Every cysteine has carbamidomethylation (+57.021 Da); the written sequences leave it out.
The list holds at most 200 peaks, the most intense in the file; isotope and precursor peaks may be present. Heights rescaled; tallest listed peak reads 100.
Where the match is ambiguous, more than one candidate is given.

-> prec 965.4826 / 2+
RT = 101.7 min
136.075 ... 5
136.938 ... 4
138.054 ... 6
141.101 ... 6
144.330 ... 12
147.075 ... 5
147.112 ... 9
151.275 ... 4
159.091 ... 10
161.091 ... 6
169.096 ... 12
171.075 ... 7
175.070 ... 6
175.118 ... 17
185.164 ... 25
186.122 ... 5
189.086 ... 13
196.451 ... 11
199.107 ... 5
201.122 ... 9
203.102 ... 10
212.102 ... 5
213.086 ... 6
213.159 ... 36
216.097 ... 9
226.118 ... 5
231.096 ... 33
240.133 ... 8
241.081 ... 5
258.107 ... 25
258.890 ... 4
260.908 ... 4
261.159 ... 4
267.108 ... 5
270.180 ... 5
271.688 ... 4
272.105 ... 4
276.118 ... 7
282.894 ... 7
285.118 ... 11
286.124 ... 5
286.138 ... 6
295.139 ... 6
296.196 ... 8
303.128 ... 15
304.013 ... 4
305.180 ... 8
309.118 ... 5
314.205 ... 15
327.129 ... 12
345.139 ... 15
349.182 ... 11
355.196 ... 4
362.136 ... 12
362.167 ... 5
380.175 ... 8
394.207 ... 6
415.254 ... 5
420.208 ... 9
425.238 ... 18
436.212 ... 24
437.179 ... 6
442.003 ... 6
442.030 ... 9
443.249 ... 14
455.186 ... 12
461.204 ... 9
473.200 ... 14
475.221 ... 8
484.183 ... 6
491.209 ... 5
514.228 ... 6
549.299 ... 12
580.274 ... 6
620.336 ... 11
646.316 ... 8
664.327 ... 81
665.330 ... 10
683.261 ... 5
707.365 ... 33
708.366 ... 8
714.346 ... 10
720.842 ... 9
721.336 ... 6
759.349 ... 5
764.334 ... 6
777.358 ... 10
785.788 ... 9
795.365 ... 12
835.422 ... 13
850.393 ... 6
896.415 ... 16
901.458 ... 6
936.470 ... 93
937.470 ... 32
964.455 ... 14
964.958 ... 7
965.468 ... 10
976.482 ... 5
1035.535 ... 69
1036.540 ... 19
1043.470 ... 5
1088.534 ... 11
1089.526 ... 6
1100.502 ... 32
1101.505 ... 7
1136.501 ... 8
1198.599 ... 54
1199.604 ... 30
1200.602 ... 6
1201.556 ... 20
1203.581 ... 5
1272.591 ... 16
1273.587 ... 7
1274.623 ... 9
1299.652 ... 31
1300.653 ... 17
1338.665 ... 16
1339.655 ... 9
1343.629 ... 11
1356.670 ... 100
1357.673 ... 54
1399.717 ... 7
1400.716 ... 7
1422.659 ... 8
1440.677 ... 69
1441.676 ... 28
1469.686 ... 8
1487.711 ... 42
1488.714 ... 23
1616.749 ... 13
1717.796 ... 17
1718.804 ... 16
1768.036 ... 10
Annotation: y1 = 175.118 | y3 = 349.182 | y4 = 436.212 | y5 = 549.299 | y6 = 620.336 | y7 = 707.365 | y8 = 835.422 | y9 = 936.470 | y10 = 1035.535 | y11 = 1198.599 | y12 = 1299.652 | y13 = 1356.670 | y14 = 1487.711 | y15 = 1616.749 | y16 = 1717.796 | b2 = 213.159 | b3 = 314.205 | b4 = 443.249 | y13-18 = 1338.665 | y14-18 = 1469.686 | y16-18^2 = 850.393 | b3-18 = 296.196 | b4-18 = 425.238 | b7-18 = 714.346 | b9-18 = 976.482 | a2 = 185.164 | a4 = 415.254 | internal SS-28 = 147.075 | internal SS = 175.070 | internal VT = 201.122 | internal TE-28 = 203.102 | internal TE-18 = 213.086 | internal QS = 216.097 | internal TE = 231.096 | internal TEM = 362.136 | internal VTEM = 461.204 | imm Y = 136.075 | y7 iso1 = 708.366 | y9 iso1 = 937.470 | y10 iso1 = 1036.540 | y11 iso1 = 1199.604 | y11 iso2 = 1200.602 | y12 iso1 = 1300.653 | y13 iso1 = 1357.673 | y14 iso1 = 1488.714 | y16 iso1 = 1718.804
Best match: LVTEMGTYVTQSALSSSR (prob. 0.99)
Mods: none | Chemical formula: C81H136N22O30S | Protein: Coatomer subunit beta (COPB1, A0A671UWT9) | Location: 514-531 | Organism: Sparus aurata | Residues the ladder does not order: L1-V2

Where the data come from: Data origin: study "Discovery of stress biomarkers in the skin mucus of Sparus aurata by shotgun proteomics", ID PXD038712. The sample analysed here came from Sparus aurata. Digestion protease: trypsin. Mass spectrometer: Q Exactive.